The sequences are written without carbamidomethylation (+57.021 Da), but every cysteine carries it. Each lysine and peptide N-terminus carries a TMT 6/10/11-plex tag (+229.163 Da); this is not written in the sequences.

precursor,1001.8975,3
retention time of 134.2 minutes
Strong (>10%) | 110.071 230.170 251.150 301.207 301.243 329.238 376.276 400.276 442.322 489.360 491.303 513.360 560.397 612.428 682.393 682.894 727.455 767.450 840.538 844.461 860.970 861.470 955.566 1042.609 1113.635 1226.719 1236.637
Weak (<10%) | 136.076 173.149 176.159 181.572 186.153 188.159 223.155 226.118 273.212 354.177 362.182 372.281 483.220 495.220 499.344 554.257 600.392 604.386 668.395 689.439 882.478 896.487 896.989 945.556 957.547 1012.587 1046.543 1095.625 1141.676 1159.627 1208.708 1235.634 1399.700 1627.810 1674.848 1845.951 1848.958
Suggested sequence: AVLVDLN(deam)GTLHIEDAAVPGAQEALK (99%)
Error: +0.4 ppm; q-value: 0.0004; Source protein: Haloacid dehalogenase-like hydrolase domain-containing protein 2 (Hdhd2, Q3UGR5); Location: 9-33; Protein's organism: Mus musculus; Observed mass: 3002.671 Da; Order not fixed by the main ion series: I12-D14, G19-Q21
Annotated peaks: {"cleaved tag": 230.170, "y1": 376.276, "b5": 727.455, "imm H": 110.071, "y8": 1042.609, "b3": 513.360, "b2": 400.276, "b10": 1226.719, "b4": 612.428, "b6": 840.538, "b9": 1113.635, "b1": 301.207, "b7": 955.566, "b14 2+ isotope": 861.470, "b11 2+ isotope": 682.894, "b11 2+": 682.393, "y3": 560.397, "y2": 489.360, "b14 2+": 860.970, "LH internal": 251.150, "LH-CO internal": 223.155, "y4": 689.439, "b9-H2O": 1095.625, "HIED internal": 495.220, "b10-H2O": 1208.708, "b8": 1012.587, "PGAQ internal": 354.177, "a1": 273.212, "y7": 945.556, "PGAQEA internal": 554.257, "a2": 372.281, "b15 2+ isotope": 896.989, "PGAQE internal": 483.220, "b15 2+": 896.487, "y9": 1141.676, "PGA internal": 226.118}

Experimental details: The sample was sourced from Mus musculus. Conditions of this sample: strain: C57BL/6J background; material: hippocampus; time: postnatal day 20; extract: total proteome (phospho-enrichment flow-through), high-pH reversed-phase fraction; tmt mix: 5 control and 5 Ndr1/2 double knockout hippocampi; fraction: high-pH fraction 4. Enzyme used for proteolysis: trypsin. Measured on Orbitrap Eclipse (HCD).